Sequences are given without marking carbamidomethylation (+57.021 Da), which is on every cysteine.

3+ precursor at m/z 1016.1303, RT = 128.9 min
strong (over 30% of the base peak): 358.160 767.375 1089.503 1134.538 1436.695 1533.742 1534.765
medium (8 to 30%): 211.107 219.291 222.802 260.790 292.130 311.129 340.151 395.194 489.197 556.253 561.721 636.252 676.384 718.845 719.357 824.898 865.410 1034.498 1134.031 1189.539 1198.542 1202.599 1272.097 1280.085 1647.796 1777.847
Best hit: EVEMYQGAAQYENPPHIYALADSMYR, 0.90
Molecular formula: C135H196N34O43S2; Calculated monoisotopic mass: 3045.3637 Da; Explained intensity: 70%; Bonds covered: 10 of 25; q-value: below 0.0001; From protein: Unconventional myosin-Ie (Myo1e, E9Q634); Taxon: Mus musculus; Measured neutral mass: 3045.369 Da; Residues whose order the peaks leave open: E1-E3, Y5-Q6, G7-A9, Q10-E12, P15-H16, Y18-D22, S23-R26
Peak assignments:
211.107	b2-H2O
292.130	internal YQ
340.151	b3-H2O
358.160	b3
489.197	b4
556.253	y4
718.845	y12(2+)
767.375	y13(2+)
1034.498	y17(2+)
1089.503	y9
1134.031	y20(2+)
1134.538	y20(2+) 13C
1189.539	y21-NH3(2+)
1202.599	y10
1436.695	y12
1533.742	y13
1647.796	y14

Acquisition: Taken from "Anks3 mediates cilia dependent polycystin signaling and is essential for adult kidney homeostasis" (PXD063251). The sample was obtained from Mus musculus. Conditions of this sample: strain: Pkd1 flox/flox; Pax8rtTA; TetOCre; material: primary kidney cell culture; extract: anti-Anks3 immunoprecipitate, 75 kDa gel band. The protease used was trypsin. Tandem mass spectra were obtained on Q Exactive Plus.